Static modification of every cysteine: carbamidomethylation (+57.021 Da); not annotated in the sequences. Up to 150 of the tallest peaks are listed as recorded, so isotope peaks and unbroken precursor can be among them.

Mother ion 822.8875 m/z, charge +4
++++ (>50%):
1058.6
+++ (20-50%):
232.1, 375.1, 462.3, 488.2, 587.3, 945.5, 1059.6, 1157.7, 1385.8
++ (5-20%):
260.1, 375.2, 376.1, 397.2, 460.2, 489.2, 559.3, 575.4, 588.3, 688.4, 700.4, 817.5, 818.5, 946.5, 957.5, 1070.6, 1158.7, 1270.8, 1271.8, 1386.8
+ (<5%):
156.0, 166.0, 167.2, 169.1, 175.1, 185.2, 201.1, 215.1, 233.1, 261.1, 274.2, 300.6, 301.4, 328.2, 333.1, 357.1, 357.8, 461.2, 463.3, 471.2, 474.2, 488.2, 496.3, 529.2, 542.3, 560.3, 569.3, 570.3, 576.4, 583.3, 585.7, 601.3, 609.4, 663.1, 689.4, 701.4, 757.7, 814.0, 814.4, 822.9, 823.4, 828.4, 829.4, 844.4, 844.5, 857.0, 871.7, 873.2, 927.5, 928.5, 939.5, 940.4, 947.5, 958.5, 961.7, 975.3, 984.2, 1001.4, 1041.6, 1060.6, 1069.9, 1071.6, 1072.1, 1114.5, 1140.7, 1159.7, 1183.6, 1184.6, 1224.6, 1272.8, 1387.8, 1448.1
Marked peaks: no ion series assigned
Ranked matches: no confident match

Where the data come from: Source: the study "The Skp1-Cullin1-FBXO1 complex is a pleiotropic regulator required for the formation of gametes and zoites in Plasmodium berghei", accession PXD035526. The analysed material came from Plasmodium berghei anka. Sample details: strain: ANKA; extract: anti-HA co-immunoprecipitation. Fragment tolerance: 0.5 m/z.